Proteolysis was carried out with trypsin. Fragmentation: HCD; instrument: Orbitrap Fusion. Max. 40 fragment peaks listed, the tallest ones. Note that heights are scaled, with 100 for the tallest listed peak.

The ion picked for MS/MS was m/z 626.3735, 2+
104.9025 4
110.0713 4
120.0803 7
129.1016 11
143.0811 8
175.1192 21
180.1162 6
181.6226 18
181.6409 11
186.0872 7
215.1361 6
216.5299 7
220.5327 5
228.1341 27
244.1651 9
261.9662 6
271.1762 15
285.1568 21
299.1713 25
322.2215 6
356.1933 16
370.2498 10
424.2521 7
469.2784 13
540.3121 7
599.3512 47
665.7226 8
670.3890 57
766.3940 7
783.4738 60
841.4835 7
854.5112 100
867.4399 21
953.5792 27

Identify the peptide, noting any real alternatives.
IGGAVALAPIVDR
Confidence: almost certain

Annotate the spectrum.
* 175.1192 = y1+
* 186.0872 = GGA internal
* 228.1341 = b3+
* 271.1762 = a4+
* 285.1568 = GGAV internal
* 299.1713 = b4+
* 469.2784 = b6+
* 599.3512 = y5+
* 670.3890 = y6+
* 783.4738 = y7+
* 854.5112 = y8+
* 953.5792 = y9+

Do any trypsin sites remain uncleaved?
Zero missed sites.

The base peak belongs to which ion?
Identity of m/z 854.5112: y8+ - the last 8 residues (ALAPIVDR), charge 1+.